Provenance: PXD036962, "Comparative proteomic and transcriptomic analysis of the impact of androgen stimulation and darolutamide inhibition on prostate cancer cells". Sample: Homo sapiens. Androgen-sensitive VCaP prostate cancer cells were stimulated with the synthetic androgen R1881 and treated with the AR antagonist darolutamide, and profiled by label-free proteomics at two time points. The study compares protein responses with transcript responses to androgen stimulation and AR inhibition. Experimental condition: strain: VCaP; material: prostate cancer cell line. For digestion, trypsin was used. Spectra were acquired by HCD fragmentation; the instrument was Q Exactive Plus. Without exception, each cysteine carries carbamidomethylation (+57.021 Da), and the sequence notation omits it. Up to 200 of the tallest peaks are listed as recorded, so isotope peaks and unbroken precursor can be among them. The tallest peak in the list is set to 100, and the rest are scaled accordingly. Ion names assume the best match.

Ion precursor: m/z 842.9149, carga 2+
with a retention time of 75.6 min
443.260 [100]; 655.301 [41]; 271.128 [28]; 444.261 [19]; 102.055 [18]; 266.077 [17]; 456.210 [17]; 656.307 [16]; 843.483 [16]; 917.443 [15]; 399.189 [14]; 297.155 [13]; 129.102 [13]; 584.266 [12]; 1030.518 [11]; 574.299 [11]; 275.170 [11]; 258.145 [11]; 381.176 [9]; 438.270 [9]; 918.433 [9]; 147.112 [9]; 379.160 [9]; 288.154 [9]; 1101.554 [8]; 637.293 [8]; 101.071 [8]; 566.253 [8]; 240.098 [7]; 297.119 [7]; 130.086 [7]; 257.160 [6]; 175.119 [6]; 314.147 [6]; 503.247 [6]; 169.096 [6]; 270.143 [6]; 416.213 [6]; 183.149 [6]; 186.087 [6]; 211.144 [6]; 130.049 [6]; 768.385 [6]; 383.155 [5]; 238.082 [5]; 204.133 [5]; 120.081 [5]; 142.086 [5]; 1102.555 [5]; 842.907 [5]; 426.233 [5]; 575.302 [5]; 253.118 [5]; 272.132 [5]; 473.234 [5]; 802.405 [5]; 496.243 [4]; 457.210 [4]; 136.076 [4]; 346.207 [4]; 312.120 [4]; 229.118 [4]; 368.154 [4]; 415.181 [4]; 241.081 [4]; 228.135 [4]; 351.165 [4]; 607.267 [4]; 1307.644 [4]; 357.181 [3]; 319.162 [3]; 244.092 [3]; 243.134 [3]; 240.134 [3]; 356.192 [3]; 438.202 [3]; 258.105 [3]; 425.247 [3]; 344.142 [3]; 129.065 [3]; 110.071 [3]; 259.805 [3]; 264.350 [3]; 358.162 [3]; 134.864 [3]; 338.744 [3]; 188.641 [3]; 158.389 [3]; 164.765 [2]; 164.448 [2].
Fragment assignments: 147.112 = y1; 275.170 = y2; 346.207 = y3; 443.260 = y4; 574.299 = y5; 802.405 = y7; 917.443 = y8; 1030.518 = y9; 1101.554 = y10; 142.086 = b1; 271.128 = b2; 399.189 = b3; 456.210 = b4; 584.266 = b5; 655.301 = b6; 768.385 = b7; 129.102 = y1-H2O; 130.086 = y1-NH3; 257.160 = y2-H2O; 258.145 = y2-NH3; 425.247 = y4-H2O; 426.233 = y4-NH3; 253.118 = b2-H2O; 381.176 = b3-H2O; 566.253 = b5-H2O; 637.293 = b6-H2O; 243.134 = a2; 842.907 = p++; 169.096 = internal PA; 186.087 = internal QG; 229.118 = internal ID; 240.098 = internal EQ-H2O; 258.105 = internal EQ; 297.155 = internal PAQ; 314.147 = internal QGQ; 344.142 = internal IDD; 415.181 = internal AIDD; 457.210 = internal DLMP; 101.071 = immonium Q; 102.055 = immonium E; 272.132 = b2 13C; 444.261 = y4 13C; 575.302 = y5 13C; 656.307 = b6 13C; 1102.555 = y10 13C
Potential peptides:
* [Formyl]-LEQGQAIDDLMPAQK	high, 85%
Modified residues: formylation on the N-terminus
Molecular formula: C71H117N19O26S
Theoretical neutral mass: 1683.8138 Da
Precursor error: +0.9 ppm
Explained intensity: 69%